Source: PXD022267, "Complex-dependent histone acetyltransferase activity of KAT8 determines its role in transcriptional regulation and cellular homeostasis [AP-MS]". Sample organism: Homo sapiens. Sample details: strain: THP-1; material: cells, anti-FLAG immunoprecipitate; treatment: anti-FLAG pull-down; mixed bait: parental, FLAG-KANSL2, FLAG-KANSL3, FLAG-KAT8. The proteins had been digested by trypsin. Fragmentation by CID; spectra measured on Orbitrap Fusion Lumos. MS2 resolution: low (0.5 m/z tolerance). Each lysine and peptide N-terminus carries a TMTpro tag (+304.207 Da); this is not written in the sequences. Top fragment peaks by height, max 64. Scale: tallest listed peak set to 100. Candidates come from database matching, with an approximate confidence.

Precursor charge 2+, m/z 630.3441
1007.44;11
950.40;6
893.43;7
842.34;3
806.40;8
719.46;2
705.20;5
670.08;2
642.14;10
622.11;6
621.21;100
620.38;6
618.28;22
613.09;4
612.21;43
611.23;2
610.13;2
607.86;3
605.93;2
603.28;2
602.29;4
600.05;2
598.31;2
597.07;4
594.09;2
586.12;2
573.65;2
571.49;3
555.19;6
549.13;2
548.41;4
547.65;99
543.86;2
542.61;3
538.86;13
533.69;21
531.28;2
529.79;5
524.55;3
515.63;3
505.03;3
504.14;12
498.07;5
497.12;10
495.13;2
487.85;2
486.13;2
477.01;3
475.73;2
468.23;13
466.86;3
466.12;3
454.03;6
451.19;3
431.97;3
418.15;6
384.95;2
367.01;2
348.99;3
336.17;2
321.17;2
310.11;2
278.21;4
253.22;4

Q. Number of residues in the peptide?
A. The peptide is 10 residues long.

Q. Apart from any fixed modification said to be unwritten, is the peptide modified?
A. No, none to report.

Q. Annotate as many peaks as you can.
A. 310.11 = y3; 348.99 = y4-H2O; 367.01 = y4; 418.15 = b1; 454.03 = y5; 555.19 = y6; 618.28 = b3; 621.21 = prec-H2O++; 642.14 = y7; 806.40 = b5; 842.34 = y9; 893.43 = b6; 950.40 = b7; 1007.44 = b8

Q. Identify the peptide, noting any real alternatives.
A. ISISTSGGSF (99%)

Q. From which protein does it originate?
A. Keratin, type II cytoskeletal 5 (KRT5, P13647), residues 74 to 83.

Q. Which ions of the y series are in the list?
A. y3, y4, y5, y6, y7 and y9.

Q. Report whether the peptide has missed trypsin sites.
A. No site was missed.